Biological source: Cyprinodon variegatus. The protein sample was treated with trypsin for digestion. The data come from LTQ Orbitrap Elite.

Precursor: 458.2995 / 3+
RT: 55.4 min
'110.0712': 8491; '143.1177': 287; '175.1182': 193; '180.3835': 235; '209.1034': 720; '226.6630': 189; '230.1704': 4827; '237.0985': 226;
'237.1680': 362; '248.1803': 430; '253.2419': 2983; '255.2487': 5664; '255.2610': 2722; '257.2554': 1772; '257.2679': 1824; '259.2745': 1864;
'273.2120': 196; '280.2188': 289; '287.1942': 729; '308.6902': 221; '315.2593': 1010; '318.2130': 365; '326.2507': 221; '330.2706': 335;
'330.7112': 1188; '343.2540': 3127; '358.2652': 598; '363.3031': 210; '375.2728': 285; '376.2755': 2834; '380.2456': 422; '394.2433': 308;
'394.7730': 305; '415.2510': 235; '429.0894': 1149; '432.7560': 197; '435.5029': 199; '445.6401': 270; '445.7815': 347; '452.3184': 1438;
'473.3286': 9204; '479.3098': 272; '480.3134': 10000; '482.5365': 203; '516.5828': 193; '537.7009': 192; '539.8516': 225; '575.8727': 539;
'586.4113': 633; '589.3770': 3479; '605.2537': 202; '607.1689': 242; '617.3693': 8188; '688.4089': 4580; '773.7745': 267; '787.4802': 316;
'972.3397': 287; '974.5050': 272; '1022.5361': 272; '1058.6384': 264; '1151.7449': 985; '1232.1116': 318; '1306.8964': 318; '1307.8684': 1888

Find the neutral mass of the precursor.
1371.877 Da, calculated as (m/z − 1.00728) × 3.

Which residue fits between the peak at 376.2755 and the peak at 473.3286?
Gap of 97.0531 observed, consistent with residue mass 97.0528 for proline (P).

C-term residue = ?
Lysine [K].

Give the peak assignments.
376.2755	y1
473.3286	y2
237.1680	y2²⁺
586.4113	y3
343.2540	b1
480.3134	b2
617.3693	b3
688.4089	b4
787.4802	b5
394.2433	b5²⁺
358.2652	y1-H2O
315.2593	a1
452.3184	a2
589.3770	a3
209.1034	int(HA)
110.0712	imm. H
230.1704	cleaved tag

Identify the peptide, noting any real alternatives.
[+229.1629]-LHHAVIPK[+229.1629] [99%]

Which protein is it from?
NADH dehydrogenase [ubiquinone] 1 alpha subcomplex subunit 9, mitochondrial (A0A3Q2CG46), residues 38 to 45 (shared; other genes: 1).

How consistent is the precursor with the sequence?
The deviation from the calculated m/z of 458.2992 is +0.8 ppm.

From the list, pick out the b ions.
b1, b2, b3, b4 and b5.